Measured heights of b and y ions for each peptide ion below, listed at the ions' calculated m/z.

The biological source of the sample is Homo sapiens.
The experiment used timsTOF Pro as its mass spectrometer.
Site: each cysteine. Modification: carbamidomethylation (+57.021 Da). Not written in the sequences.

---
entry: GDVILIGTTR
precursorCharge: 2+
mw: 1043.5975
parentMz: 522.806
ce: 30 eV
peaks:
- [272.124, 54.7, "b3"]
- [377.214, 45.3, "y3"]
- [385.208, 48.2, "b4"]
- [434.236, 50.6, "y4"]
- [498.292, 62.9, "b5"]
- [547.320, 100.0, "y5"]
- [611.376, 62.9, "b6"]
- [660.404, 58.3, "y6"]
- [773.488, 68.2, "y7"]
- [870.493, 22.9, "b9"]

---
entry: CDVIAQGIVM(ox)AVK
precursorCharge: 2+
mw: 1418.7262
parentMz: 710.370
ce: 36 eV
peaks:
- [276.065, 100.0, "b2"]
- [375.133, 54.3, "b3"]
- [488.217, 60.4, "b4"]
- [733.428, 43.6, "y7"]
- [861.486, 57.0, "y8"]
- [932.523, 32.9, "y9"]
- [1045.607, 58.4, "y10"]

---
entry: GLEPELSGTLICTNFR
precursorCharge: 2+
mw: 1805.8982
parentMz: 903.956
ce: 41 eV
peaks:
- [526.251, 74.2, "b5"]
- [639.335, 56.7, "b6"]
- [726.367, 90.7, "b7"]
- [884.436, 75.2, "b9"]
- [1081.546, 74.2, "y9"]
- [1110.604, 30.9, "b11"]
- [1168.578, 100.0, "y10"]
- [1281.662, 82.5, "y11"]

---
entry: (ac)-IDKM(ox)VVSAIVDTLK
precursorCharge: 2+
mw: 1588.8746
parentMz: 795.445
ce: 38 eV
peaks:
- [476.271, 88.5, "y4"]
- [575.340, 87.6, "y5"]
- [645.328, 74.3, "b5"]
- [688.424, 55.8, "y6"]
- [744.396, 100.0, "b6"]
- [902.465, 47.8, "b8"]
- [1015.549, 93.8, "b9"]
- [1114.618, 53.1, "b10"]

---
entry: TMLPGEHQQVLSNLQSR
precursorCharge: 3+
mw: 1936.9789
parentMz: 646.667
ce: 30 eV
peaks:
- [262.151, 76.5, "y2"]
- [617.337, 51.8, "y5"]
- [655.352, 43.5, "y11^2+"]
- [704.369, 32.3, "y6"]
- [748.384, 55.3, "y13^2+"]
- [796.911, 100.0, "y14^2+"]
- [817.453, 44.7, "y7"]
- [853.453, 54.7, "y15^2+"]
- [916.521, 14.1, "y8"]
- [1172.638, 32.9, "y10"]

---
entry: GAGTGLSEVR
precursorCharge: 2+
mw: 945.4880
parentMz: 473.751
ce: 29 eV
peaks:
- [274.187, 48.7, "y2"]
- [287.135, 43.2, "b4"]
- [403.230, 39.2, "y3"]
- [490.262, 100.0, "y4"]
- [603.346, 32.4, "y5"]
- [660.367, 61.7, "y6"]
- [761.415, 38.7, "y7"]
- [818.437, 50.9, "y8"]

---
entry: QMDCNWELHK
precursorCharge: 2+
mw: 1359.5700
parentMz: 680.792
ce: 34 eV
peaks:
- [260.106, 9.2, "b2"]
- [284.172, 100.0, "y2"]
- [375.133, 45.8, "b3"]
- [397.256, 48.9, "y3"]
- [526.298, 58.0, "y4"]
- [535.164, 18.3, "b4"]
- [712.378, 70.2, "y5"]
- [826.421, 84.7, "y6"]
- [986.451, 56.5, "y7"]
- [1101.478, 8.4, "y8"]
- [1232.519, 47.3, "y9"]

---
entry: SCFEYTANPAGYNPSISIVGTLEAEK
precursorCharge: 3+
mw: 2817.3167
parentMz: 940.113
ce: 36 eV
peaks:
- [476.235, 73.0, "y4"]
- [480.274, 100.0, "y9^2+"]
- [524.181, 50.5, "b4"]
- [589.319, 34.2, "y5"]
- [672.374, 74.8, "y13^2+"]
- [687.244, 81.1, "b5"]
- [747.388, 47.7, "y7"]
- [846.457, 52.3, "y8"]
- [859.329, 61.3, "b7"]
- [923.483, 69.3, "y18^2+"]
- [959.541, 32.4, "y9"]
- [973.372, 39.6, "b8"]
- [980.505, 91.0, "y19^2+"]
- [1016.023, 79.3, "y20^2+"]
- [1046.573, 36.9, "y10"]
- [1066.547, 78.4, "y21^2+"]
- [1159.657, 27.0, "y11"]
- [1198.483, 54.9, "b11"]
- [1246.689, 56.8, "y12"]
- [1343.742, 56.8, "y13"]
- [1361.547, 43.2, "b12"]
- [1475.590, 9.9, "b13"]

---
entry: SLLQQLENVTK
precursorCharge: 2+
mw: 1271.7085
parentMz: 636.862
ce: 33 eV
peaks:
- [314.207, 94.3, "b3"]
- [347.229, 58.9, "y3"]
- [461.272, 67.4, "y4"]
- [570.325, 70.9, "b5"]
- [590.314, 100.0, "y5"]
- [703.398, 55.3, "y6"]
- [812.451, 51.1, "b7"]
- [831.457, 47.5, "y7"]
- [959.516, 78.0, "y8"]
- [1072.600, 73.0, "y9"]

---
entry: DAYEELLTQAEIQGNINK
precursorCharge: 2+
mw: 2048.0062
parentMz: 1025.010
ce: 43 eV
peaks:
- [261.156, 100.0, "y2"]
- [479.177, 41.8, "b4"]
- [545.304, 70.6, "y5"]
- [608.220, 77.4, "b5"]
- [673.363, 66.5, "y6"]
- [721.304, 58.2, "b6"]
- [786.447, 44.5, "y7"]
- [834.388, 33.6, "b7"]
- [915.489, 28.1, "y8"]
- [935.436, 54.1, "b8"]
- [986.527, 87.0, "y9"]
- [1114.585, 55.5, "y10"]
- [1134.531, 47.9, "b10"]
- [1215.633, 64.4, "y11"]
- [1263.574, 44.5, "b11"]
- [1328.717, 64.4, "y12"]
- [1570.844, 63.0, "y14"]

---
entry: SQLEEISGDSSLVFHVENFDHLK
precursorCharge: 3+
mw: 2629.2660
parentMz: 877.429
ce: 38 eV
peaks:
- [329.182, 53.4, "b3"]
- [397.256, 61.6, "y3"]
- [458.225, 51.4, "b4"]
- [512.283, 47.3, "y4"]
- [587.267, 18.5, "b5"]
- [700.351, 37.0, "b6"]
- [836.428, 40.4, "y14^2+"]
- [844.405, 18.5, "b8"]
- [902.437, 37.7, "y7"]
- [922.452, 59.6, "y16^2+"]
- [965.968, 94.5, "y17^2+"]
- [1001.505, 7.5, "y8"]
- [1022.510, 54.8, "y18^2+"]
- [1060.003, 46.6, "b19^2+"]
- [1087.032, 85.6, "y19^2+"]
- [1138.564, 26.0, "y9"]
- [1151.553, 72.6, "y20^2+"]
- [1208.095, 100.0, "y21^2+"]